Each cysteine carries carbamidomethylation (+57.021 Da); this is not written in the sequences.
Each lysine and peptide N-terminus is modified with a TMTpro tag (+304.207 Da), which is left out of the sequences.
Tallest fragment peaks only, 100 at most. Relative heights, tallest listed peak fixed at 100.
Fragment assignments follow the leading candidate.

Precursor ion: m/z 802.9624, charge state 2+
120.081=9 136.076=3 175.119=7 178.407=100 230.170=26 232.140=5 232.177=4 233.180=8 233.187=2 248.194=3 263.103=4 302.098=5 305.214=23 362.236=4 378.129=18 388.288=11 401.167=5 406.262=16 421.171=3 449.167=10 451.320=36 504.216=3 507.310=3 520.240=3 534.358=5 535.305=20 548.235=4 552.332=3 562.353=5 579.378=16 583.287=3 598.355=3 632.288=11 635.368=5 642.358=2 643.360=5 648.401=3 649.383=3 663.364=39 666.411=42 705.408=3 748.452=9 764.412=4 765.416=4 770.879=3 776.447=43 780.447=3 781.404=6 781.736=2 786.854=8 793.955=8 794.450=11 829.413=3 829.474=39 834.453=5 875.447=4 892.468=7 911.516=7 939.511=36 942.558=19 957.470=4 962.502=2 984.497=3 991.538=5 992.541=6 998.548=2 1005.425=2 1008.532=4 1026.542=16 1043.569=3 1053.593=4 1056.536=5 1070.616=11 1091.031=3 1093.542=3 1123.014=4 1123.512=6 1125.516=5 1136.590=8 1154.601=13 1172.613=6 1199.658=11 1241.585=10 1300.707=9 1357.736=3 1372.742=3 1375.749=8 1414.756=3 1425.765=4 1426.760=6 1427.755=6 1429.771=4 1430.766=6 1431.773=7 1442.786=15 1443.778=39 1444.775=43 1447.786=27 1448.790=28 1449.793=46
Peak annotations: 451.320: y1, 579.378: y2, 666.411: y3, 829.474: y4, 942.558: y5, 1070.616: y6, 1199.658: y7, 406.262: b1, 535.305: b2, 663.364: b3, 776.447: b4, 939.511: b5, 1026.542: b6, 1154.601: b7, 562.353: y2-NH3, 648.401: y3-H2O, 649.383: y3-NH3, 1053.593: y6-NH3, 1008.532: b6-H2O, 1136.590: b7-H2O, 507.310: a2, 635.368: a3, 748.452: a4, 911.516: a5, 998.548: a6, 793.955: precursor-H2O^2, 794.450: precursor-NH3^2, 136.076: imm(Y), 305.214: intact tag
Rank 1: TEQLYSQK
Est. probability: 99%
Modified residues: only the fixed ones; Mass error: +2.2 ppm; Intensity explained: 42%; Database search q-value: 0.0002; Protein: Cyclin-T2 (CCNT2, O60583); Species: Homo sapiens; Measured neutral mass: 1603.910 Da

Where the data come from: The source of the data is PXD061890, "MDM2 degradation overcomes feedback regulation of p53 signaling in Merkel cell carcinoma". The sample was obtained from Homo sapiens. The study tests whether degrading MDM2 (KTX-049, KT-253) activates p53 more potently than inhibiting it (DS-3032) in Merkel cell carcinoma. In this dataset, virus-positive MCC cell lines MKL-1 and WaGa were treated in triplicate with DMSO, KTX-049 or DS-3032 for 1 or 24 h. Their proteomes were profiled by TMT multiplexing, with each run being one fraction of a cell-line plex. Digestion protease: trypsin. The spectra come from Orbitrap Fusion Lumos, and fragmentation was by HCD.